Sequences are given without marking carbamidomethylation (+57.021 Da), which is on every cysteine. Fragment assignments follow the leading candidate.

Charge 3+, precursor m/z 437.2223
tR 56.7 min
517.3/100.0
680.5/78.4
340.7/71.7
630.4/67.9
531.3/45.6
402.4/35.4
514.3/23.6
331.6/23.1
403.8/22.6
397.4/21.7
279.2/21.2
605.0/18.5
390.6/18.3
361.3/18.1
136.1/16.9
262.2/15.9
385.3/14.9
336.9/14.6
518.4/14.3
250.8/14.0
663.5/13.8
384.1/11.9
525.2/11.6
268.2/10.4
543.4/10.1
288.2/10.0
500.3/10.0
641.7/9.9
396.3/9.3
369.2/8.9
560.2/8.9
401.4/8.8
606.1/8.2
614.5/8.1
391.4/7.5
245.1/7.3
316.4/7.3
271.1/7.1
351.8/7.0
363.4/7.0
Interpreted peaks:
- 517.3: y4
- 680.5: y5
- 340.7: y5 2+
- 630.4: b6
- 531.3: b5
- 402.4: y3
- 397.4: b7 2+
- 390.6: y6 2+
- 136.1: Y immonium
- 262.2: b2
- 385.3: y3-NH3
- 518.4: y4 isotope
- 288.2: y2
- 500.3: y4-NH3
- 245.1: b2-NH3
Top candidate: FNPTAVYDNLR (secure)
Modifications: none
Molecular formula: C59H88N16O18
Precursor error: -0.9 ppm
Matched intensity: 63%
Cleavages seen: 6 of 10
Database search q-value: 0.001
Order not fixed by the main ion series: F1-N2, P3-A5, L10-R11

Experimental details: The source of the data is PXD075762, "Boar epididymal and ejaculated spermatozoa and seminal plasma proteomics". In terms of species, the sample is from Sus scrofa domesticus. The sample: strain: Pietrain; material: epididymal spermatozoa; health: mature fertile; fraction: gel band 18; extract: SDS extraction, SDS-PAGE in-gel tryptic digest. Digestion of the proteins employed trypsin. Mass spectrometer LTQ Orbitrap Velos, fragmentation CID. Fragment masses are of low resolution, good to about 0.5 m/z.